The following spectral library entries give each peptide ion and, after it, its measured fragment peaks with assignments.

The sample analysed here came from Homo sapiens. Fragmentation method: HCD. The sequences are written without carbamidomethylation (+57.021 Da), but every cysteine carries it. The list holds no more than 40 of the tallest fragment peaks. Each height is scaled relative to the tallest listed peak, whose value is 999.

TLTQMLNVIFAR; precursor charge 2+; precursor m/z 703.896
101.071 128 immonium Q
119.082 131
120.081 135 immonium F
136.076 41
143.118 37
159.092 35
175.119 142 y1
187.144 999 a2
195.076 83
197.128 61 b2-H2O
215.139 483 b2
230.113 489 internal TQ
246.156 104 y2
266.150 71
298.175 122 b3-H2O
315.202 35
316.186 112 b3
361.154 129 internal TQM
393.223 301 y3
411.261 35
426.233 108 b4-H2O
444.245 75 b4
470.224 305
506.308 347 y4
537.296 113
575.284 79 b5
588.326 56
605.377 160 y5
694.889 80 parent-H2O++
719.419 645 y6
730.380 39
791.504 38
832.503 795 y7
938.568 68
963.545 935 y8
965.531 99
1074.568 117 y9-NH3
1091.600 336 y9
1093.592 79
1192.647 527 y10
Estimated confidence: 0.99

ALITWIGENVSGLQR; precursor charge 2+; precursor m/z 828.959
101.071 46 immonium Q
102.055 43 immonium E
110.071 135
120.081 291
129.102 51
136.076 248
157.133 132 a2
159.091 50 immonium W
173.128 57
183.113 57
183.149 44
185.128 210 b2
201.123 43
215.139 52 internal IT
227.103 44
288.135 136 internal TW
298.212 114 b3
381.248 158 b4-H2O
399.260 148 b4
454.244 74
472.259 65
474.288 72
547.764 50
560.316 165 y5
567.322 138 b5-H2O
585.340 152 b5
629.833 48 y11++
773.424 154 y7
902.460 137 y8
903.483 51
941.454 44
959.490 999 y9
1055.547 43 y10-NH3
1072.575 558 y10
1073.563 298
1222.535 52
1258.634 230
1359.702 323 y12
1360.688 117
1434.390 47
Estimated confidence: 0.99

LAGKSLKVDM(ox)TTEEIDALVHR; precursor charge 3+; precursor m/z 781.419
127.087 55
129.067 126 internal AG
129.103 149
155.082 95
175.121 216 y1
226.120 144
229.489 62
230.151 81
231.099 87 internal TE
257.126 865
297.194 102
298.186 61 y5++
301.773 59
312.179 259 y2
325.188 64
341.194 68
342.214 82
370.211 301
386.713 70
411.248 367 y3
417.276 58
524.333 290 y4
541.289 109 y9++
595.372 685 y5
616.320 94
621.832 95
710.398 999 y6
772.418 147
775.413 96 parent-H2O+++
823.478 313 y7
876.167 83
929.477 108
930.472 141
952.526 401 y8
986.016 248
1043.070 86
1081.574 245 y9
1182.617 141 y10
1956.385 94
2262.191 96
Estimated confidence: 0.98

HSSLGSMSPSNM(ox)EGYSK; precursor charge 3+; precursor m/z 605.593
110.071 149 immonium H
129.102 70 y1-H2O
157.097 93 internal SP-CO
171.149 140
185.092 84 internal SP
199.144 78
225.098 173 b2
234.144 182 y2
385.168 95 b8-H2O++
394.173 117 b8++
407.203 63 b4-H2O
454.228 181 y4
482.235 159 b5
482.722 154 y9-CH4SO++
505.713 81 y9-H2O++
514.720 999 y9++
551.256 453 b6-H2O
558.237 122 y10++
569.266 624 b6
583.273 111 y5
664.283 64
672.310 72 a7
682.296 281 b7-H2O
700.306 382 b7
711.315 80
730.306 98 y6
751.315 82
759.346 62 a8
769.326 279 b8-H2O
780.350 118 y7-CH4SO
787.337 339 b8
810.380 61
844.350 204 y7
867.380 142 y8-CH4SO
931.381 318 y8
941.368 92
964.431 328 y9-CH4SO
1010.449 287
1028.432 676 y9
1115.459 106 y10
Estimated confidence: 0.99

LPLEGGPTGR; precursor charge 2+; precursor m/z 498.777
175.119 12 y1
183.149 488 a2
211.144 486 b2
215.140 34 internal LE-CO
232.140 23 y2
243.134 36 internal LE
247.107 12
306.218 12 b3-H2O
324.229 57 b3
340.187 160 internal PLE
393.710 28 y8++
397.209 26 internal PLEG
425.276 29 a4
430.241 79 y4
433.234 41 y9-H2O++
442.236 999 y9++
453.271 68 b4
487.262 121 y5
489.772 11 parent-H2O++
544.284 684 y6
567.311 10 b6
622.333 37
655.316 64 y7-H2O
673.327 858 y7
786.411 710 y8
796.397 19
883.465 174 y9
Estimated confidence: 0.99